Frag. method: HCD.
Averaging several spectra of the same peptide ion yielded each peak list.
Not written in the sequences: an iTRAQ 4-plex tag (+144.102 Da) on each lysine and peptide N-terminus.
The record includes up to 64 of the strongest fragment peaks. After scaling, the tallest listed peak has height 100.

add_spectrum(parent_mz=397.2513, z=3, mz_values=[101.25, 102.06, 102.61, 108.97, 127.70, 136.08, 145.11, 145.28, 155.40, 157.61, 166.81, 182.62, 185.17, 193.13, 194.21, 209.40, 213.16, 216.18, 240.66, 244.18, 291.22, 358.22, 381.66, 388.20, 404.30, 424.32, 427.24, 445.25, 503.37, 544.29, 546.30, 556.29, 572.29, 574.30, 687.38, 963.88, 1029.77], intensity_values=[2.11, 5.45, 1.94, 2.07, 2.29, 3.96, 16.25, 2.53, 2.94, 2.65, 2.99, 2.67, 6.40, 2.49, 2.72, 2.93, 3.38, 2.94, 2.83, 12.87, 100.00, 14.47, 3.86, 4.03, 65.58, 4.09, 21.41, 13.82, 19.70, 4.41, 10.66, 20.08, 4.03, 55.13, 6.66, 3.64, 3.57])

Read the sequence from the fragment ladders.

Precursor neutral mass is 1188.732 Da (m/z 397.2513, charge state 3+).

y series | from C-terminus | start H2O + H+ (19.018):
y1 291.22: +272.20 = K(+144.10)
y2 404.30: +113.08 = L/I
y3 503.37: +99.07 = V
Beyond the last y ion, up to the whole peptide (MH+): 686.37 = an open gap

b series, reading in from the N-terminus, initial value a proton (1.007):
b1 244.18: +243.17 = V with the terminal +144.10
b2 358.22: +114.04 = N
b3 445.25: +87.03 = S
b4 574.30: +129.05 = E
b5 687.38: +113.08 = L/I
Difference between MH+ less water and the last b ion: 484.35 = an open gap

The matched sequence, VNSEIVIK, has a theoretical mass of 1188.732 Da. Telling L from I takes more than these masses.

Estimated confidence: very strong, 99%
Identified fragments:
| m/z | ion |
|---|---|
| 102.06 | imm(E) |
| 145.11 | cleaved tag |
| 185.17 | int(IV-CO) |
| 213.16 | int(IV) |
| 216.18 | a1 |
| 244.18 | b1 |
| 291.22 | y1 |
| 358.22 | b2 |
| 404.30 | y2 |
| 427.24 | b3-H2O |
| 445.25 | b3 |
| 503.37 | y3 |
| 546.30 | a4 |
| 556.29 | b4-H2O |
| 574.30 | b4 |
| 687.38 | b5 |